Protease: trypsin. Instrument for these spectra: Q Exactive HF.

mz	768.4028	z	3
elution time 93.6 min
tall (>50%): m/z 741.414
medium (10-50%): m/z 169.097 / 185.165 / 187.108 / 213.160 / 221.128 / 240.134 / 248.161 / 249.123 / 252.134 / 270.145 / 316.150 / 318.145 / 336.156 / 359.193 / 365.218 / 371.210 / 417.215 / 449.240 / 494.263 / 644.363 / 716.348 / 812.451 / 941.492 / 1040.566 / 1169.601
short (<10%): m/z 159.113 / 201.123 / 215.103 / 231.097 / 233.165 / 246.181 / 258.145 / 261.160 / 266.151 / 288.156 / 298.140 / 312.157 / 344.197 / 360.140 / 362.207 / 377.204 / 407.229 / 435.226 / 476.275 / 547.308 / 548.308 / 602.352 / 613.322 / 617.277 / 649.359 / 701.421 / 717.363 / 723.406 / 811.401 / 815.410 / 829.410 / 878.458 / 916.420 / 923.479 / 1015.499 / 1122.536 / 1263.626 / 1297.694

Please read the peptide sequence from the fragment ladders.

The 3+ precursor ion, m/z 768.4028, has neutral mass 2302.187 Da.

Reading from the C-terminal end, the y series starts at water plus a proton (19.018):
y2 248.161: +229.143 = a gap that may be K + T (this step gives no order)
y3 377.204: +129.043 = E
y4 476.275: +99.071 = V
y5 547.308: +71.033 = A
y6 644.363: +97.055 = P
y7 741.414: +97.051 = P
y8 812.451: +71.037 = A
y9 941.492: +129.041 = E
y10 1040.566: +99.074 = V
y11 1169.601: +129.035 = E
y12 1297.694: +128.093 = K
Spacing between the final y ion and MH+: 1005.50 = an open gap

We read the b series from the N-terminus, starting from a proton (1.007):
b2 187.108: +186.101 = a gap that may be S + V (this step gives no order)
b3 288.156: +101.048 = T
b4 435.226: +147.070 = F
b5 548.308: +113.082 = L/I

From b 548.308, y 1297.694 and the neutral mass: 458.20 = an open gap

Combined: [gap 186.101]TFL[gap 458.20]KEVEAPPAVE[gap 229.143]. These steps give only the mass of each gap. Mass does not tell L from I, so L stands for either.

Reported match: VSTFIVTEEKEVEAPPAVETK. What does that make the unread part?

186.101 = VS (calculated 186.100)
458.20 = VTEE (calculated 458.201)
229.143 = TK (calculated 229.143)
Peptide mass: 2302.194 Da (calculated).

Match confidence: confident, 99%
Peak labels:
  248.161 y2 +TK
  377.204 y3 +E
  476.275 y4 +V
  547.308 y5 +A
  644.363 y6 +P
  741.414 y7 +P
  371.210 y7²⁺
  812.451 y8 +A
  941.492 y9 +E
  1040.566 y10 +V
  1169.601 y11 +E
  1297.694 y12 +K
  649.359 y12²⁺
  878.458 y16²⁺
  187.108 b2 +VS
  288.156 b3 +T
  435.226 b4 +F
  548.308 b5 +I
  1263.626 b11
  359.193 y3-H2O
  723.406 y7-H2O
  362.207 y7-H2O²⁺
  923.479 y9-H2O
  169.097 b2-H2O
  270.145 b3-H2O
  417.215 b4-H2O
  159.113 a2
  407.229 a4
  185.165 internal IV-CO
  201.123 internal VT
  213.160 internal IV
  221.128 internal TF-CO
  231.097 internal TE
  233.165 internal FI-CO
  240.134 internal EK-H2O
  249.123 internal TF
  258.145 internal EK
  261.160 internal FI
  266.151 internal APP
  298.140 internal EAP
  318.145 internal STF-H2O
  336.156 internal STF
  360.140 internal TEE
  365.218 internal PPAV
  449.240 internal STFI
  494.263 internal PPAVE